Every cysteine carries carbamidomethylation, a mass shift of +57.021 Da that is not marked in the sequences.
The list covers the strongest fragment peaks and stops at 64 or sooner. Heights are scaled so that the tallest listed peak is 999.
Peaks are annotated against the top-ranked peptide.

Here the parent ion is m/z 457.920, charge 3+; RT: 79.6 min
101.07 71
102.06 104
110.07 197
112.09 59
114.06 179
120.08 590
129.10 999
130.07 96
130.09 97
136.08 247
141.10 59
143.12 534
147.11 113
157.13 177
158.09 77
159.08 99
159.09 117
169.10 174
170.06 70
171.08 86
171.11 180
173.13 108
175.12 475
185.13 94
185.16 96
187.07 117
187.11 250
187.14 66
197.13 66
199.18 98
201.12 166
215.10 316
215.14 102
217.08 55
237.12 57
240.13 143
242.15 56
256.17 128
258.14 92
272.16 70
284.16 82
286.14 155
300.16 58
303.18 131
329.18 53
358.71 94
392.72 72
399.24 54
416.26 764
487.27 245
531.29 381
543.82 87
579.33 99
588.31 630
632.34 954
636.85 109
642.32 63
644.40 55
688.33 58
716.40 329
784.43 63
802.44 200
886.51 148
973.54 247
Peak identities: 112.09 [imm R-NH3]; 158.09 [y1-NH3]; 175.12 [y1]; 187.11 [a2]; 215.10 [b2]; 242.15 [int(LAG)]; 258.14 [a3]; 272.16 [int(ALS)]; 286.14 [b3]; 300.16 [int(DAL)]; 303.18 [y3]; 329.18 [int(ALSG)]; 358.71 [y7²⁺]; 399.24 [y4-NH3]; 416.26 [y4]; 487.27 [y10²⁺]; 531.29 [y5]; 543.82 [y11²⁺]; 579.33 [y12²⁺]; 588.31 [y6]; 636.85 [y13²⁺]; 716.40 [y7]; 886.51 [y9]; 973.54 [y10]
Proposed sequence: VDALSGLKGDLAGR (strong, 90%)
Backbone bonds with an ion: 11 of 13
From protein: Creatine kinase U-type, mitochondrial (CKMT1A, P12532)
Neutral mass: 1370.738 Da
Residues whose order the peaks leave open: G6-L7, A12-G13

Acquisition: Organism(s): Homo sapiens. Recorded for this sample: material: peripheral blood mononuclear cells; treatment: inflammatory stimulation plus dexamethasone; extract: cytoplasmic proteins. Fragmentation | HCD.